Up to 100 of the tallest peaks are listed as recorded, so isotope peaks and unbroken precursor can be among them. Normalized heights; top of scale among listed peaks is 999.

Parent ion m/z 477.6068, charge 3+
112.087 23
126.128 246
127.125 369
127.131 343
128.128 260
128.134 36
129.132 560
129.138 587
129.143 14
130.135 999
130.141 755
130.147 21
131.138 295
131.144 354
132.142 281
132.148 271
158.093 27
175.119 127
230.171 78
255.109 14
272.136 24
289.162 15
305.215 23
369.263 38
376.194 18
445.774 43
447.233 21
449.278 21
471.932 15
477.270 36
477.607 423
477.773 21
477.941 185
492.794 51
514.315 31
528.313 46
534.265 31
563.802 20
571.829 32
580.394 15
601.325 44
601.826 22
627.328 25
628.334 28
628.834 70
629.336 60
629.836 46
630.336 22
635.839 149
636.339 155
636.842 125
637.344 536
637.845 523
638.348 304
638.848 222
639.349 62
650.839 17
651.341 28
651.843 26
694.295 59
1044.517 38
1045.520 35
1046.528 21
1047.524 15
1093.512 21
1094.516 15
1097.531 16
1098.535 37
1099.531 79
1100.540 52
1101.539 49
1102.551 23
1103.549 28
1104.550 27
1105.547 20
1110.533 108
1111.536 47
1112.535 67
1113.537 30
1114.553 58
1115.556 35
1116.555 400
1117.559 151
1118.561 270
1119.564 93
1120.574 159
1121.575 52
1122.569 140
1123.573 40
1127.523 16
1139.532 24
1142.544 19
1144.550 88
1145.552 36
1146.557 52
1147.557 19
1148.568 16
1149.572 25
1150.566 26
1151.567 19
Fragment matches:
175.119: y1 +R
289.162: y2 +N
376.194: y3 +S
447.233: y4 +A
534.265: y5 +S
694.295: y6 +C[+57.0215]
369.263: b1(2+) +[+304.2071]-K[+304.2071]
449.278: b2(2+) +C[+57.0215]
492.794: b3(2+) +S
528.313: b4(2+) +A
571.829: b5(2+) +S
158.093: y1-NH3
272.136: y2-NH3
471.932: precursor-NH3(3+)
477.607: precursor(3+)
112.087: immonium R-NH3
305.215: whole tag
126.128: reporter ion
127.125: reporter ion
127.131: reporter ion
128.128: reporter ion
128.134: reporter ion
129.132: reporter ion
129.138: reporter ion
129.143: reporter ion
130.135: reporter ion
130.141: reporter ion
130.147: reporter ion
131.138: reporter ion
131.144: reporter ion
132.142: reporter ion
132.148: reporter ion
477.941: precursor(3+) isotope
ID: [+304.2071]-K[+304.2071]C[+57.0215]SASNR 0.90
Mods: a TMTpro tag on the N-terminus, a TMTpro tag on K1 and carbamidomethylation on C2; Molecular formula: C46[13C]14H105N15[15N]4O18S; Calculated monoisotopic mass: 1429.7957 Da; Bond coverage: 6 of 6; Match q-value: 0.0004; Observed mass: 1429.799 Da; Stretches of unproven order: none

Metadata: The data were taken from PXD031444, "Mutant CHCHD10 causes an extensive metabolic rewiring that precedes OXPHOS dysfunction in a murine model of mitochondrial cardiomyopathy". Source organism: Mus musculus. The study asks how mutant CHCHD10 drives metabolic rewiring and the mitochondrial integrated stress response in the heart before bioenergetic failure. Heart tissue from CHCHD10 knock-in mutant mice and wild-type controls was profiled by proteomics. The sample: material: heart. Peptides were generated by digestion with trypsin. Fragmentation: HCD; instrument: Orbitrap Fusion Lumos.